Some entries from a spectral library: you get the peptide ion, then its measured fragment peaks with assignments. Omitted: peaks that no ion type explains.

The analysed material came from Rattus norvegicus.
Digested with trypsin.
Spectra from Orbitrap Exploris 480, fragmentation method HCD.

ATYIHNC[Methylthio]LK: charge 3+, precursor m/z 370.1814
110.071	60	immonium H
129.102	64	y(1)-H2O
130.086	43	y(1)-NH3
136.076	100	immonium Y
145.097	54	a(2)
147.113	61	y(1)
173.092	26	b(2)
237.123	85	internal TY-CO
247.109	8	internal TY-H2O
251.150	20	internal IH
252.110	23	internal HN
260.197	10	y(2)
265.119	28	internal TY
330.651	55	y(5) 2+
365.195	8	internal IHN
387.192	34	y(6) 2+
401.105	10	internal HNC[Methylthio]
409.191	11	y(3)
414.215	8	internal YIH
468.726	26	y(7) 2+
506.214	6	y(4)-NH3
514.189	24	internal IHNC[Methylthio]
519.250	9	y(8) 2+
519.751	11	y(8) 2+ isotope
523.237	35	y(4)
660.295	90	y(5)
773.380	49	y(6)
ID confidence: 0.99